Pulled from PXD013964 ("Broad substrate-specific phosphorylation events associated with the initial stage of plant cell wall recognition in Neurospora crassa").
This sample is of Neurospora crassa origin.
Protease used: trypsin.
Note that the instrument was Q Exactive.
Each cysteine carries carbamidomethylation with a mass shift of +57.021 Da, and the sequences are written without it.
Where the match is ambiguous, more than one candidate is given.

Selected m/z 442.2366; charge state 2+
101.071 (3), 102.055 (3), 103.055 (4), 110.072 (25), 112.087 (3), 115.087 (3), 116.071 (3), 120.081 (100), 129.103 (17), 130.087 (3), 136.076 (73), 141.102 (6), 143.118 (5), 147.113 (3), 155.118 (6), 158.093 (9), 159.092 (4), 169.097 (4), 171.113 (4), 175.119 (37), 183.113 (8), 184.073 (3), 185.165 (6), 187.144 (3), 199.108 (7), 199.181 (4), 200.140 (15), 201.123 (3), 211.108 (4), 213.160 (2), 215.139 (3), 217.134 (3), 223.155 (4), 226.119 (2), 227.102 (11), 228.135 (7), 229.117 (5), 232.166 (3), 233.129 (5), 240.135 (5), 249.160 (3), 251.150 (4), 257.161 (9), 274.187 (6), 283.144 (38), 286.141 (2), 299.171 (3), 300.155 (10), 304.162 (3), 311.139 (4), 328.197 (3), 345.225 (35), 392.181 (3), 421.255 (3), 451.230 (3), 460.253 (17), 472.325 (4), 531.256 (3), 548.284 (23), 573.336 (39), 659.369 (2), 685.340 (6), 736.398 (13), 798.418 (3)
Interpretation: FYLDAVR [99%]
Mods: none
Formula: C42H62N10O11
Monoisotopic mass: 882.4600 Da
Taxon: Neurospora crassa
Neutral mass: 882.459 Da
Matched peaks: F immonium = 120.08, Y immonium = 136.08, y5 = 573.34, a2 = 283.14, y1 = 175.12, y3 = 345.23, y4 = 460.25, y6 = 736.40, internal LDA = 300.16, y1-17 = 158.09, y2-17 = 257.16, y2 = 274.19, internal AV-28 = 143.12, internal LD = 229.12, internal AV = 171.11, b2 = 311.14, internal LD-28 = 201.12, y3-17 = 328.20, R-17 immonium = 112.09, internal YLD = 392.18, internal DAV = 286.14